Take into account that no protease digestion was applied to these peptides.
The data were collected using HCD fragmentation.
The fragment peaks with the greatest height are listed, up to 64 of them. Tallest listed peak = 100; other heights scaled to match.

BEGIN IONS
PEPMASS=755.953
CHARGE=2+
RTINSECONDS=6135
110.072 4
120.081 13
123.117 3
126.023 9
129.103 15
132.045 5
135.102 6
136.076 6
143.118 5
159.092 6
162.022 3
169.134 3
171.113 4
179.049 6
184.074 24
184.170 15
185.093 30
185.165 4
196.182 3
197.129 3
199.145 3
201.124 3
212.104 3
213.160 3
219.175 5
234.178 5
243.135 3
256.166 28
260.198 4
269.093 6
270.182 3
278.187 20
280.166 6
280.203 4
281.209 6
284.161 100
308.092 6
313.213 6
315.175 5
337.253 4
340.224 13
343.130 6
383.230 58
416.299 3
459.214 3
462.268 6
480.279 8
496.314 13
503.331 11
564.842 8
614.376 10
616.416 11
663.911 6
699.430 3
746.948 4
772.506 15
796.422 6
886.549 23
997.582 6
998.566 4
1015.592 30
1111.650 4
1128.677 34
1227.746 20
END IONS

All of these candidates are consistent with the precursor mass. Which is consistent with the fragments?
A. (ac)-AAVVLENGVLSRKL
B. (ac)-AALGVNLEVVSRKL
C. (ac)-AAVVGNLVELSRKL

The answer is A, (ac)-AAVVLENGVLSRKL.

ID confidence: confident, 99%
Explained peaks: 143.118 is int. AV-CO, 171.113 is int. AV, 185.093 is b2, 185.165 is int. VL-CO, 199.145 is int. VV, 201.124 is int. LS, 213.160 is int. VL, 243.135 is int. LE, 256.166 is a3, 260.198 is y2, 270.182 is int. AVV, 284.161 is b3, 383.230 is b4, 416.299 is y3, 496.314 is b5, 503.331 is y4, 564.842 is y10++, 614.376 is y11++, 616.416 is y5, 663.911 is y12++, 699.430 is y13++, 746.948 is prec-H2O++, 772.506 is y7, 796.422 is b8, 886.549 is y8, 997.582 is y9-H2O, 998.566 is y9-NH3, 1015.592 is y9, 1111.650 is y10-NH3, 1128.677 is y10, 1227.746 is y11